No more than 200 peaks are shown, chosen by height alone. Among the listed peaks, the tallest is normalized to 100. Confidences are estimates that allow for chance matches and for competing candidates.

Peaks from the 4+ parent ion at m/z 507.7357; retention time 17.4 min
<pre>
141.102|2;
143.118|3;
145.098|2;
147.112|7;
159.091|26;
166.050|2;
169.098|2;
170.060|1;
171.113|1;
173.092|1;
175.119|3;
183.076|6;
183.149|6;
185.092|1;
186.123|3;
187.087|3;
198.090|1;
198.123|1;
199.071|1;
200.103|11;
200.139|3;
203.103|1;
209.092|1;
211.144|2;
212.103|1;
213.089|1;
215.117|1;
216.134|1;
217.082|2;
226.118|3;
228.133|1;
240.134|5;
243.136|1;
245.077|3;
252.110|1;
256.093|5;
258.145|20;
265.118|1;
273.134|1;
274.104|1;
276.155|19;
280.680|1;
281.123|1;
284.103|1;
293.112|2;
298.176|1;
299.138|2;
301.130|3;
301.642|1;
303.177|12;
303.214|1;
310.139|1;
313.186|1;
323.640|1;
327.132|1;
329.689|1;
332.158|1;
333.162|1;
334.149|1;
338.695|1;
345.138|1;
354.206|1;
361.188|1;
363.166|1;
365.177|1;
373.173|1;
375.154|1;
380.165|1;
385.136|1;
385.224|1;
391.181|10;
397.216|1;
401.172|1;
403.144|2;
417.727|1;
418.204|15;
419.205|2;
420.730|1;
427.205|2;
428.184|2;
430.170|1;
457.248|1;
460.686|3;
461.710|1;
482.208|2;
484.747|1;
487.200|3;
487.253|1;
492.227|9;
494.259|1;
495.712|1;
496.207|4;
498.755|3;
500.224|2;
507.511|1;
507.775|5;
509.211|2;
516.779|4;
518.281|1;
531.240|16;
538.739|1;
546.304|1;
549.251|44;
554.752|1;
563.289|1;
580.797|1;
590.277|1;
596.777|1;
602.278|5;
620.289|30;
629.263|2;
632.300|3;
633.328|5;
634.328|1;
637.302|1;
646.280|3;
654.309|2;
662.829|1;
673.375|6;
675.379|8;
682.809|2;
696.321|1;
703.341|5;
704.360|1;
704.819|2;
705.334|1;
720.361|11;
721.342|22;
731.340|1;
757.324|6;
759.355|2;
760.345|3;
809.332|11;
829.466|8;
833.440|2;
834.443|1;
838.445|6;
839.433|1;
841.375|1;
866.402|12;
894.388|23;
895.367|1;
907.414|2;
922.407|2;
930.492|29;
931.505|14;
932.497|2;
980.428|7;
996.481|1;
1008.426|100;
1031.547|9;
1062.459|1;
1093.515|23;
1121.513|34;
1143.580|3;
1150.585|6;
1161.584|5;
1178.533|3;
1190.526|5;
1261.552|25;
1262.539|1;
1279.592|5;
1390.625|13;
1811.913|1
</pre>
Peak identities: y1 +K 147.112, y2 +E 276.155, y3 +D 391.181, y4 +T 492.227, y5 +G 549.251, y6 +A 620.289, y7 +T 721.342, y8 +W 907.414, b2 +AQ 200.103, b3 +Y 363.166, b4 +H 500.224, b5 +E 629.263, b6 +Q 757.324, b7 +H 894.388, b8 +N 1008.426, b9 +I 1121.513, b11++ +WT 704.819, y2-H2O 258.145, y3-H2O 373.173, y3-H2O++ 187.087, y5-H2O 531.240, y6-H2O 602.278, y6-H2O++ 301.642, b2-NH3 183.076, b4-H2O 482.208, b8-H2O++ 495.712, b8-NH3++ 496.207, b11-H2O 1390.625, b12-H2O++ 731.340, b13-NH3++ 760.345, a8 980.428, a9 1093.515, TA-CO internal 145.098, TA internal 173.092, TD-H2O internal 199.071, NI-CO internal 200.139, TD internal 217.082, NI internal 228.133, DE internal 245.077, HN internal 252.110, GTD-H2O internal 256.093, YH-CO internal 273.134, GTD internal 274.104, YH internal 301.130, AGTD internal 345.138, QHN internal 380.165, GTDE internal 403.144, YHE internal 430.170, EQHN internal 509.211, W immonium 159.091
Proposed peptides:
* AQYHEQHNIWTAGTDEK, 99%
Precursor mass error: +0.2 ppm; Share of listed intensity explained: 59%; Backbone bonds with an ion: 15 of 16; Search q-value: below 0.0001; Protein match: Chromatin modification-related protein EAF3 (SMACR_06777, A0A8S8ZQK5); Taxon: Sordaria macrospora; Precursor neutral mass: 2026.914 Da; Order not fixed by the main ion series: A1-Q2

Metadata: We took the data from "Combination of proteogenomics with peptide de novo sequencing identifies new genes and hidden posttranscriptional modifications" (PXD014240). Species sampled: Sordaria macrospora. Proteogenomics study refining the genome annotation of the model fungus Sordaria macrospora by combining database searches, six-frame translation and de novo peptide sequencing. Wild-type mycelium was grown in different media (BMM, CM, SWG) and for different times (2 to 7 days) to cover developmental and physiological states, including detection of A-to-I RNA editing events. Sample details: strain: R19027 (wild type); genotype: wild type; genome: PRJNA391581; material: mycelium; time: 7 days; medium: BMM liquid medium; method: trypsin digestion, pH 8. The protease used was trypsin.